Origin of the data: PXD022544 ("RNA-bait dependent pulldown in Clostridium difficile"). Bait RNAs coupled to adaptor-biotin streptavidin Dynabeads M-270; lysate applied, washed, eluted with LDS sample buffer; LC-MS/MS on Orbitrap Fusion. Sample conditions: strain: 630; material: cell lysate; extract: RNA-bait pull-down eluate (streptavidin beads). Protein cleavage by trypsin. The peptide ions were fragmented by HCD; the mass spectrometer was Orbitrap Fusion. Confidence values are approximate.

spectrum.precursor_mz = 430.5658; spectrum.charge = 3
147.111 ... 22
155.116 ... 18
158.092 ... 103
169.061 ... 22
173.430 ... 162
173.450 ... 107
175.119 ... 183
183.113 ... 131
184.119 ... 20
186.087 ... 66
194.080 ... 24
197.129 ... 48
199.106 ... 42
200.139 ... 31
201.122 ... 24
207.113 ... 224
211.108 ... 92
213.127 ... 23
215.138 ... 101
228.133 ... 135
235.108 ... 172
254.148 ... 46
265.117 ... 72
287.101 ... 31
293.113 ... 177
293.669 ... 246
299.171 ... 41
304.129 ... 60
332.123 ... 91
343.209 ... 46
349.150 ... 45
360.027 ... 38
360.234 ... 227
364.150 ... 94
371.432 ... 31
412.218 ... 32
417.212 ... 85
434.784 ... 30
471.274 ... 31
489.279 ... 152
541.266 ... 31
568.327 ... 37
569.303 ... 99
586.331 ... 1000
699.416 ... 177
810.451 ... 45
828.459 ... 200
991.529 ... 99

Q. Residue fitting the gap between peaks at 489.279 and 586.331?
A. The observed gap, 97.052, agrees with the residue mass of proline (P), 97.053.

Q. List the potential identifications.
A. LNAYEIPEGKR (confidence 99%)

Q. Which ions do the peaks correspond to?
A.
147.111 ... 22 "?"
155.116 ... 18 "?"
158.092 ... 103 "y1-NH3"
169.061 ... 22 "?"
173.430 ... 162 "?"
173.450 ... 107 "?"
175.119 ... 183 "y1"
183.113 ... 131 "?"
184.119 ... 20 "?"
186.087 ... 66 "NA internal"
194.080 ... 24 "?"
197.129 ... 48 "?"
199.106 ... 42 "?"
200.139 ... 31 "a2"
201.122 ... 24 "?"
207.113 ... 224 "AY-CO internal"
211.108 ... 92 "b2-NH3"
213.127 ... 23 "?"
215.138 ... 101 "?"
228.133 ... 135 "b2"
235.108 ... 172 "AY internal"
254.148 ... 46 "?"
265.117 ... 72 "YE-CO internal"
287.101 ... 31 "?"
293.113 ... 177 "YE internal"
293.669 ... 246 "y5++"
299.171 ... 41 "b3"
304.129 ... 60 "?"
332.123 ... 91 "?"
343.209 ... 46 "y3-NH3"
349.150 ... 45 "NAY internal"
360.027 ... 38 "?"
360.234 ... 227 "y3"
364.150 ... 94 "AYE internal"
371.432 ... 31 "?"
412.218 ... 32 "PEGK internal"
417.212 ... 85 "?"
434.784 ... 30 "?"
471.274 ... 31 "?"
489.279 ... 152 "y4"
541.266 ... 31 "?"
568.327 ... 37 "?"
569.303 ... 99 "y5-NH3"
586.331 ... 1000 "y5"
699.416 ... 177 "y6"
810.451 ... 45 "y7-H2O"
828.459 ... 200 "y7"
991.529 ... 99 "y8"